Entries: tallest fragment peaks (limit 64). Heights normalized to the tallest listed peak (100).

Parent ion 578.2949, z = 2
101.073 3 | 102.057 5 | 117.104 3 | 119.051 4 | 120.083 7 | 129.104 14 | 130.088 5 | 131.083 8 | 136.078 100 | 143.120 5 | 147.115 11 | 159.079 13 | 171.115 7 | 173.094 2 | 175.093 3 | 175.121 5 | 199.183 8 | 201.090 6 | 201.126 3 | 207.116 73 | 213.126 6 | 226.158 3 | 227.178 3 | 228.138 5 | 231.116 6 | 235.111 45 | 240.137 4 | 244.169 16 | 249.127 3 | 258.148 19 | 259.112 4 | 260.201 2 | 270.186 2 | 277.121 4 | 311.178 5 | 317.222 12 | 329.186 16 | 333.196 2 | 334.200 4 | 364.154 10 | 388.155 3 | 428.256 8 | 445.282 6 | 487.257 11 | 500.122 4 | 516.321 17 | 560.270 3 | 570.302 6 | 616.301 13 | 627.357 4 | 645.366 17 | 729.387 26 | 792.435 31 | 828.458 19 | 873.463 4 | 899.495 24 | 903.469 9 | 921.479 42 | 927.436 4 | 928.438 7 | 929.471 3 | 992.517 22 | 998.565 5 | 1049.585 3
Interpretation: YAEFEAQGLK
Probability: 99%
Modified residues: none; Elemental formula: C53H78N12O17; Precursor mass error: +12.5 ppm; Matched intensity: 64%; Bond coverage: 9 of 9; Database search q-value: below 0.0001
Labelled peaks:
- 101.073: imm Q
- 102.057: imm E
- 120.083: imm F
- 129.104: y1-H2O
- 130.088: y1-NH3
- 136.078: imm Y
- 143.120: internal-GL-CO
- 147.115: y1
- 171.115: internal-GL
- 173.094: internal-AE-CO
- 201.090: internal-AE
- 207.116: a2
- 235.111: b2
- 249.127: internal-EF-CO
- 259.112: internal-EF-H2O
- 260.201: y2
- 277.121: internal-EF
- 317.222: y3
- 364.154: b3
- 428.256: y4-NH3
- 445.282: y4
- 516.321: y5
- 627.357: y6-H2O
- 645.366: y6
- 792.435: y7
- 903.469: y8-H2O
- 921.479: y8
- 992.517: y9

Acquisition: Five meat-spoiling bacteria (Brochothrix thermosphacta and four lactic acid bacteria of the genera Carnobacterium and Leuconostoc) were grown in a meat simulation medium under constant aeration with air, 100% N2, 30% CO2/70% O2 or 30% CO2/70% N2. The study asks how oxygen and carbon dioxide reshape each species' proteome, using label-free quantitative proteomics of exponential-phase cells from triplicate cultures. Recorded for this sample: material: bacterial cells; medium: meat simulation medium; time: exponential growth phase. The protease used was trypsin. The instrument in this experiment was Q Exactive HF-X; ions were fragmented by HCD.